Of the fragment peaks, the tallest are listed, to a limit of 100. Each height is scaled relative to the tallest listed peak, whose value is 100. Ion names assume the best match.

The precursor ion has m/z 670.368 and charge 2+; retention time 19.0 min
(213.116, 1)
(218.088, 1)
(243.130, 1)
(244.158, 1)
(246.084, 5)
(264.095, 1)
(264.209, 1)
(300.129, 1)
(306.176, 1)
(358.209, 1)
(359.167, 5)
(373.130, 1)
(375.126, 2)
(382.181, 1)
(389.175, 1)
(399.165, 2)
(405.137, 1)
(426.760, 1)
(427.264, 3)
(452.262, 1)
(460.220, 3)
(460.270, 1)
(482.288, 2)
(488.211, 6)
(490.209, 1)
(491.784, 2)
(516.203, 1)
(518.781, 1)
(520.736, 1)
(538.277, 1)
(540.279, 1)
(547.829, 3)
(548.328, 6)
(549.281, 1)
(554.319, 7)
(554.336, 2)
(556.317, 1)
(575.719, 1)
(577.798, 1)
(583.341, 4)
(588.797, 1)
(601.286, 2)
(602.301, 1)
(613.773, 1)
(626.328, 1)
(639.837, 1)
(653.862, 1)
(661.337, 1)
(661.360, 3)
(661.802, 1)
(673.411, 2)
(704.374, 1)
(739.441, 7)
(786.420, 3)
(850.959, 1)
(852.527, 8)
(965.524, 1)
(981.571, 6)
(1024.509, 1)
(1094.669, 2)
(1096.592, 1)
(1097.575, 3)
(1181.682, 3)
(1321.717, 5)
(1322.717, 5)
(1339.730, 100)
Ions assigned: y3 = 358.209, a4 = 460.220, y9-H2O^2 = 482.288, b4 = 488.211, b10-NH3^2 = 540.279, y10^2 = 547.829, y5 = 554.336, y11^2 = 583.341, b11-NH3^2 = 588.797, prec-H2O^2 = 661.360, y7 = 739.441, b7 = 786.420, y8 = 852.527, b9-NH3 = 965.524, y9 = 981.571, y10 = 1094.669, b10 = 1096.592, prec = 1339.730
Leading candidate: (+43.01)-MAIELGKPVNPK (85%)
Modifications: carbamylation on the N-terminus | Explained intensity: 63% | Bond coverage: 8 of 11 | Residues whose order the peaks leave open: G6-K7, P8-V9, P11-K12

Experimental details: Proteins were cut into peptides with trypsin.